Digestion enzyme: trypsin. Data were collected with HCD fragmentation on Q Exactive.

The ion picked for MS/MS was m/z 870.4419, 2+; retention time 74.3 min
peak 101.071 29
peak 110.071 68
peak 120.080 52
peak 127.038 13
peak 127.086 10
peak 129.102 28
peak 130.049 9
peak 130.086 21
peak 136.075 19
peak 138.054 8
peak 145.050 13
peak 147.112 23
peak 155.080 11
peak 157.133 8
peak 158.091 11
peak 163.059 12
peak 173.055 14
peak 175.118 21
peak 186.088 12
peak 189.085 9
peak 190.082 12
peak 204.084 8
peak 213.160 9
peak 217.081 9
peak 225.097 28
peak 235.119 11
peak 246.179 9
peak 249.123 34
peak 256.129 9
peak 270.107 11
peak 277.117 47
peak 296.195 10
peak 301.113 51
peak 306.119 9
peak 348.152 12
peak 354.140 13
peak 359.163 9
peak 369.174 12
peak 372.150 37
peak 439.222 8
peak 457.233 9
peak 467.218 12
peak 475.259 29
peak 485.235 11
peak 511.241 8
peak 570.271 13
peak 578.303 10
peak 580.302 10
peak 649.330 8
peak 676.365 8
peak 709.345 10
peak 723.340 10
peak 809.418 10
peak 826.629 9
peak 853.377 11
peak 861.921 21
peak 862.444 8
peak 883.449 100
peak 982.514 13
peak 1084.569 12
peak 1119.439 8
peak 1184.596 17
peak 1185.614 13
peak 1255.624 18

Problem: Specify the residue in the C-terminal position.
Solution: R, that is, arginine.

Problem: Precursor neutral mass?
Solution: (m/z − 1.00728) × 2 = 1738.869 Da.

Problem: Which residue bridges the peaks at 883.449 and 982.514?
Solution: The residue mass of valine (V) is 99.068, which matches the gap of 99.065.

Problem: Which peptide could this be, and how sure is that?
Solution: DGQALATTVPHAAANFR (prob. 0.99)

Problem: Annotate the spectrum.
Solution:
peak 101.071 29 [Q immonium]
peak 110.071 68 [H immonium]
peak 120.080 52 [F immonium]
peak 127.038 13 [n/a]
peak 127.086 10 [n/a]
peak 129.102 28 [n/a]
peak 130.049 9 [n/a]
peak 130.086 21 [n/a]
peak 136.075 19 [n/a]
peak 138.054 8 [n/a]
peak 145.050 13 [n/a]
peak 147.112 23 [n/a]
peak 155.080 11 [n/a]
peak 157.133 8 [n/a]
peak 158.091 11 [y1-NH3]
peak 163.059 12 [n/a]
peak 173.055 14 [b2]
peak 175.118 21 [y1]
peak 186.088 12 [int GQ]
peak 189.085 9 [n/a]
peak 190.082 12 [n/a]
peak 204.084 8 [n/a]
peak 213.160 9 [n/a]
peak 217.081 9 [n/a]
peak 225.097 28 [n/a]
peak 235.119 11 [int PH]
peak 246.179 9 [n/a]
peak 249.123 34 [n/a]
peak 256.129 9 [n/a]
peak 270.107 11 [n/a]
peak 277.117 47 [n/a]
peak 296.195 10 [n/a]
peak 301.113 51 [b3]
peak 306.119 9 [n/a]
peak 348.152 12 [n/a]
peak 354.140 13 [b4-H2O]
peak 359.163 9 [n/a]
peak 369.174 12 [n/a]
peak 372.150 37 [b4]
peak 439.222 8 [n/a]
peak 457.233 9 [n/a]
peak 467.218 12 [n/a]
peak 475.259 29 [n/a]
peak 485.235 11 [b5]
peak 511.241 8 [n/a]
peak 570.271 13 [n/a]
peak 578.303 10 [y5]
peak 580.302 10 [n/a]
peak 649.330 8 [n/a]
peak 676.365 8 [n/a]
peak 709.345 10 [n/a]
peak 723.340 10 [n/a]
peak 809.418 10 [n/a]
peak 826.629 9 [n/a]
peak 853.377 11 [n/a]
peak 861.921 21 [precursor-NH3²⁺]
peak 862.444 8 [n/a]
peak 883.449 100 [y8]
peak 982.514 13 [y9]
peak 1084.569 12 [n/a]
peak 1119.439 8 [n/a]
peak 1184.596 17 [n/a]
peak 1185.614 13 [n/a]
peak 1255.624 18 [n/a]